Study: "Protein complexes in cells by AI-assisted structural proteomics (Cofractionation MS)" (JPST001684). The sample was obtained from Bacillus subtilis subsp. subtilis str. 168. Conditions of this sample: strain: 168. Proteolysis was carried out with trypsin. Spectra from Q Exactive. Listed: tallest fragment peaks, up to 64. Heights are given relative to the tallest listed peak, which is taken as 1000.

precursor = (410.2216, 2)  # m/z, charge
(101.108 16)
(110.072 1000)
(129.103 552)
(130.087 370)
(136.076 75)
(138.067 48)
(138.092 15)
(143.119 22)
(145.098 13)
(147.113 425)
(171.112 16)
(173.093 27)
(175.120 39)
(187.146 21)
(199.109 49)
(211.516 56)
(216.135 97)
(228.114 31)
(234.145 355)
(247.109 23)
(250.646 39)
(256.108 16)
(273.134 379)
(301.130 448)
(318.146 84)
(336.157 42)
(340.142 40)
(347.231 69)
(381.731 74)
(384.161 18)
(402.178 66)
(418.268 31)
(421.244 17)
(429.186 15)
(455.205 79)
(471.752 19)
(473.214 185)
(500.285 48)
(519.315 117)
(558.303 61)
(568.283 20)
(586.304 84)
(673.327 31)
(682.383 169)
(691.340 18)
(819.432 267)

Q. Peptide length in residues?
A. Peptide length = 7 residues.

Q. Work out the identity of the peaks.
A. 101.108 is imm(K), 110.072 is imm(H), 129.103 is y1-H2O, 130.087 is y1-NH3, 136.076 is imm(Y), 145.098 is internal-TA-CO, 147.113 is y1, 173.093 is internal-TA, 216.135 is y2-H2O, 234.145 is y2, 273.134 is a2, 301.130 is b2, 318.146 is internal-YTA-H2O, 336.157 is internal-YTA, 347.231 is y3, 384.161 is b3-H2O, 402.178 is b3, 418.268 is y4, 455.205 is b4-H2O, 473.214 is b4, 519.315 is y5, 558.303 is a5, 568.283 is b5-H2O, 586.304 is b5, 673.327 is b6, 682.383 is y6, 819.432 is parent

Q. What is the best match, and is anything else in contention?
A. HYTALSK
Confidence in the match: very high

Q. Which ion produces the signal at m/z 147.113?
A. What appears at m/z 147.113 is y1, namely the last residue (K), charge 1+.

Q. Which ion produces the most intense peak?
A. m/z 110.072 is labelled imm(H), which refers to the immonium ion of histidine.